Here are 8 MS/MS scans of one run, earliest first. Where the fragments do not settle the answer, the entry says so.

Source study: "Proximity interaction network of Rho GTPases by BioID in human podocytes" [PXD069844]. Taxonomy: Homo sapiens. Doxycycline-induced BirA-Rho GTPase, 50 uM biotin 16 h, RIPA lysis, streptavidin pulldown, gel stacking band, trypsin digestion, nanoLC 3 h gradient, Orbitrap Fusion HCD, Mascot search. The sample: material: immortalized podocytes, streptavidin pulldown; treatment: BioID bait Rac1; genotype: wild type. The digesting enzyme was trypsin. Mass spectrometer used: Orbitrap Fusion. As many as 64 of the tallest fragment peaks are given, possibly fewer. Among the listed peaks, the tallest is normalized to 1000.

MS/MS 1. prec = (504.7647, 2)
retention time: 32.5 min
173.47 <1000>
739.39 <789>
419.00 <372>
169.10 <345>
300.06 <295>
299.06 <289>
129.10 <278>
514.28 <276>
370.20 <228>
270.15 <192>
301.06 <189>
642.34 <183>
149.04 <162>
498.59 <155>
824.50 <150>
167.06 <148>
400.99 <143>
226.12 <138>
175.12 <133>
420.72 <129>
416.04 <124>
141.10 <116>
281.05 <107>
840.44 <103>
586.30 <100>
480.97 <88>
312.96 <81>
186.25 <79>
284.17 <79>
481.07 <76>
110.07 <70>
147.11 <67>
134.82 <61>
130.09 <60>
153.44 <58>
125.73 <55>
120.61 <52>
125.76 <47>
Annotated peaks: y1 175.12 | y6 514.28 | y7 642.34 | y8 739.39 | y8^2 370.20 | y9 840.44 | y9^2 420.72 | b2 169.10 | b3 270.15 | a2 141.10 | int. GAP 226.12
Top hit: PATPQGGGAPR (0.80); alternatively APTPGAPQNR (0.05)
Neutral mass: 1007.515 Da

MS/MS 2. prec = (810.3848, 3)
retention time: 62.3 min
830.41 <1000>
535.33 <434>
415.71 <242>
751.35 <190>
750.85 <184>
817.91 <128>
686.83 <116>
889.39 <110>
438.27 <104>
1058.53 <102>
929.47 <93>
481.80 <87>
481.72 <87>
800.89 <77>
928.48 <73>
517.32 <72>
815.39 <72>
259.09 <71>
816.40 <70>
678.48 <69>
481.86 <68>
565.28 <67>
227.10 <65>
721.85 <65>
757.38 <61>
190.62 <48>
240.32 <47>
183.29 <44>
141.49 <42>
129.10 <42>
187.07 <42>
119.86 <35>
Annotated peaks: y9 830.41 | y9^2 415.71 | y10 929.47 | y11 1058.53 | y15^2 686.83 | y16^2 751.35 | b7 815.39 | b8 928.48 | b14^2 750.85 | y1-18 129.10 | int. AD 187.07
Top hit: KK(+58.01)GQEADLEAGGEEVPEANGSAGK (0.30); alternatively K(+58.01)KGQEADLEAGGEEVPEANGSAGK (0.05)
Neutral mass: 2428.133 Da

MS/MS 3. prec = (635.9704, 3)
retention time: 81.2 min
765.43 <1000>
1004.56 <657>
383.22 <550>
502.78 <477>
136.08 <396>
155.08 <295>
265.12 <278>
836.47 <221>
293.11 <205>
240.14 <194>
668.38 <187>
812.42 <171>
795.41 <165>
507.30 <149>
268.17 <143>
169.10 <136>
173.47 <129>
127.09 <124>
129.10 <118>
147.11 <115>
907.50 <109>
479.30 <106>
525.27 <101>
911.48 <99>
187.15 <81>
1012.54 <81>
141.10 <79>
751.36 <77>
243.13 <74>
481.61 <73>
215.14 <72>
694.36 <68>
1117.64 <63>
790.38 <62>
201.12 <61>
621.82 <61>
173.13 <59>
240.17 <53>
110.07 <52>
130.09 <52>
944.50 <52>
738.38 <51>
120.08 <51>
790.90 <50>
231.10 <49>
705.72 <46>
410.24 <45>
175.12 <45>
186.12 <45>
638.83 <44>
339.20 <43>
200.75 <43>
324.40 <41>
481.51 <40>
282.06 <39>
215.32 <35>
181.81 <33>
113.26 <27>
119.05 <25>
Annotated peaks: y1 147.11 | y4 525.27 | y6 812.42 | y7 911.48 | y8 1012.54 | y10^2 621.82 | b2 293.11 | y1-18 129.10 | y1-17 130.09 | a2 265.12 | imm(Y) 136.08
Top hit: YEIEETETVTK(+58.01)SYQK (0.75)
Neutral mass: 1904.889 Da

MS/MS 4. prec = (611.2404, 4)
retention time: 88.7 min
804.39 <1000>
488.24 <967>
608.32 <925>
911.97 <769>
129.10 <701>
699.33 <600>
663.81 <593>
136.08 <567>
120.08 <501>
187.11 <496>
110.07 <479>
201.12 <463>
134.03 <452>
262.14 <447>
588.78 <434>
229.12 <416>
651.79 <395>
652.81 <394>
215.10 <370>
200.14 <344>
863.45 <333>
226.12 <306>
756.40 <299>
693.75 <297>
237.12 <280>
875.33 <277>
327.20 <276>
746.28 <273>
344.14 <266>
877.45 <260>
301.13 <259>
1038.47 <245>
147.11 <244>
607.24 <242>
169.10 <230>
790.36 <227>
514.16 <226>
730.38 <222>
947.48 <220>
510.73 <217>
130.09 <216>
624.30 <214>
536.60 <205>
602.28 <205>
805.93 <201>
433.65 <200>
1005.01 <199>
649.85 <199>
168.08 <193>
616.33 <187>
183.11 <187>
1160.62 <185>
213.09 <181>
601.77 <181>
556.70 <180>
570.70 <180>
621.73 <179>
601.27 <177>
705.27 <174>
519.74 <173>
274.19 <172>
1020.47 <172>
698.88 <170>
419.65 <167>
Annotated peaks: y1 147.11 | y2 262.14 | y4 488.24 | y5 616.33 | y6 730.38 | y7 877.45 | y8 1038.47 | y8^2 519.74 | y9^2 601.27 | y10^2 651.79 | b2 301.13 | b5 705.27 | b6^2 433.65 | b7^2 514.16 | b8^2 570.70 | y1-18 129.10 | y1-17 130.09 | y8-18^2 510.73 | y11-18^2 699.33 | b10-18^2 693.75 | imm(H) 110.07 | imm(F) 120.08 | imm(Y) 136.08 | y9^2 isotope 601.77
Top hit: HYC(+58.01)GK(+58.01)C(+58.01)C(+58.01)LTYC(+58.01)FNKPEDK (0.75)
Neutral mass: 2440.932 Da

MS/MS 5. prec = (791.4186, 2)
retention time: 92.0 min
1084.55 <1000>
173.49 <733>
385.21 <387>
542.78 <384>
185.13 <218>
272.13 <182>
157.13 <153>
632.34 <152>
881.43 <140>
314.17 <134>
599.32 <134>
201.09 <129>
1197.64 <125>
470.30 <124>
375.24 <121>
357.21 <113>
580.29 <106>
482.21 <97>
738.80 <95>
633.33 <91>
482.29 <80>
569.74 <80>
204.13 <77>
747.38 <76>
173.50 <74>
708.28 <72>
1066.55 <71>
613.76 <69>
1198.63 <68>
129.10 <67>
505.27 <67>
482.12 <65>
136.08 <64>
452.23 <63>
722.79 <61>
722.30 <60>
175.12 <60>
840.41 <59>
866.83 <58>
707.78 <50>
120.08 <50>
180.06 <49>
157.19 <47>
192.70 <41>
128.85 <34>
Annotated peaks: y2 204.13 | y5 505.27 | y6 633.33 | y8 1084.55 | y8^2 542.78 | y9 1197.64 | y9^2 599.32 | b2 185.13 | b3 314.17 | b4 385.21 | b10^2 632.34 | y1-18 129.10 | y8-18 1066.55 | a2 157.13 | a4 357.21 | int. AE 201.09 | int. AEA 272.13 | int. PK(+226.08) 452.23 | int. PK(+226.08)Q 580.29 | int. PK(+226.08)QSVD 881.43
Top hit: LAEALPK(+226.08)QSVDGK (0.90)
Intensity explained: 61%
From protein: Transcription factor BTF3 (BTF3, P20290)
Neutral mass: 1580.823 Da
Residues whose order the peaks leave open: L1-A2, P6-K7, S9-V10, G12-K13

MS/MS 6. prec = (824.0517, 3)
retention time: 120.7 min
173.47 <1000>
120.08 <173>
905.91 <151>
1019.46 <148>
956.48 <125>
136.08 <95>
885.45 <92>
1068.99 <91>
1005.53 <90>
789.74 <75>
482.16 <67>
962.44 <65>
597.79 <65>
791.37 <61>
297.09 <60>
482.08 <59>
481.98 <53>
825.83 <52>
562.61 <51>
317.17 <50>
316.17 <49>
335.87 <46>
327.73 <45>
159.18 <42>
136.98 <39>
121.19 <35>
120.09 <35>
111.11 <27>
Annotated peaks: y10^2 597.79 | y14^2 791.37 | y16^2 905.91 | y17^2 962.44 | y18^2 1019.46 | y19^2 1068.99 | b3-18 316.17 | imm(F) 120.08
Top hit: VSFVNLNDQSGN(+0.98)GDRLC(+58.01)FNVGR (0.85)
Intensity explained: 27%
From protein: WD repeat-containing protein 20 (WDR20, Q8TBZ3)
Neutral mass: 2469.133 Da
Residues whose order the peaks leave open: V1-F3, N7-D8, Q9-N12, G13-R22

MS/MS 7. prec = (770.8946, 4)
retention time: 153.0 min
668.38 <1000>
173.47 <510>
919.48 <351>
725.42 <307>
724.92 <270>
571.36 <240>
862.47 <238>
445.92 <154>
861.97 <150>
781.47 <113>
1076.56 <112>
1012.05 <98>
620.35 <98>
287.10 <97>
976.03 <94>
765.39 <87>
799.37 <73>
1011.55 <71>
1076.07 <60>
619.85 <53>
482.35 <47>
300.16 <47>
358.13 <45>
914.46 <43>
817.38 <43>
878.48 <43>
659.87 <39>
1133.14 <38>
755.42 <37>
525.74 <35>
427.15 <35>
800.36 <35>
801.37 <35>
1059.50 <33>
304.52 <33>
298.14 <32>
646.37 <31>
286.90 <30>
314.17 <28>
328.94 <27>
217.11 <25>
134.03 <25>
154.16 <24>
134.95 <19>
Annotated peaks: y4 571.36 | y10^2 619.85 | y11^2 668.38 | y11^3 445.92 | y12^2 724.92 | y13^2 781.47 | y14^2 861.97 | y15^2 919.48 | y16^2 976.03 | y17^2 1011.55 | y18^2 1076.07 | y19^3 755.42 | b3 287.10 | b4 358.13 | b9 817.38 | b11 1059.50 | y11-17^2 659.87 | b5-18 427.15 | b9-18 799.37 | b9-17 800.36 | int. LEA 314.17 | y12^2 isotope 725.42 | y14^2 isotope 862.47 | y17^2 isotope 1012.05 | y18^2 isotope 1076.56
Top hit: DGNASGTTLLEALDC(+58.01)ILPPTRPTDK(+58.01)PLR (0.35)
Neutral mass: 3079.549 Da

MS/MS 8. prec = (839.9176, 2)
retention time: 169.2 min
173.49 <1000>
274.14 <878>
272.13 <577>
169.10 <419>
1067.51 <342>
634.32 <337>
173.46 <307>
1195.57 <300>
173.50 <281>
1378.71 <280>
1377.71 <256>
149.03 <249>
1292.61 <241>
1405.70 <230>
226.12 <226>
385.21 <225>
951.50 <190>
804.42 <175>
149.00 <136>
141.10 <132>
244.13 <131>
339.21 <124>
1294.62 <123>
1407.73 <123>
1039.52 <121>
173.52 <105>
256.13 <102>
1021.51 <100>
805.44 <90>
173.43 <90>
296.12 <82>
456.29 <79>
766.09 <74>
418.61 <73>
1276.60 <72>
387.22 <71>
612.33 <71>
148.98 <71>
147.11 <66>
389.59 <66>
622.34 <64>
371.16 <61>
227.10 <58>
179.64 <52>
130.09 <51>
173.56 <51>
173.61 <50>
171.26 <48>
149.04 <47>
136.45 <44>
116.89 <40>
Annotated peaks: no ion series assigned
Top hit: no reliable match
Neutral mass: 1677.821 Da